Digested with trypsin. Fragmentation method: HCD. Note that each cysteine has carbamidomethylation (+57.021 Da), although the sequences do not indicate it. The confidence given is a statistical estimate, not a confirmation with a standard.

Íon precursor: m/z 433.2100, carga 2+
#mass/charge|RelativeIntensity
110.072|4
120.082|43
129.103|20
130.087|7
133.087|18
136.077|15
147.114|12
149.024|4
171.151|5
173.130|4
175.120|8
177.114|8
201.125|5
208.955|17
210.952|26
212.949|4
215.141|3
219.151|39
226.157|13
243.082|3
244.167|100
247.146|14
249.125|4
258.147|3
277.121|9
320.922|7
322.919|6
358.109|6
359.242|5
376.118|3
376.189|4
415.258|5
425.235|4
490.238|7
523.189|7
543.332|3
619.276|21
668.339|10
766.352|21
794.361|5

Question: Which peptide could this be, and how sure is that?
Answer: VFEMDPK [0.90]

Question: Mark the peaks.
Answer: 244.167 = y2 | 120.082 = immonium F | 219.151 = a2 | 619.276 = y5 | 766.352 = y6 | 129.103 = y1-H2O | 247.146 = b2 | 226.157 = y2-H2O | 147.114 = y1 | 277.121 = internal-FE | 523.189 = internal-FEMD | 490.238 = y4 | 130.087 = y1-NH3 | 358.109 = internal-EMD-H2O | 376.189 = b3 | 249.125 = internal-FE-CO | 376.118 = internal-EMD

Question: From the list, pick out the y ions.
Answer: y1, y2, y4, y5 and y6.

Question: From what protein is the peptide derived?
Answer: Kelch-like protein 24 (KLHL24, Q6TFL4), residues 26 to 32.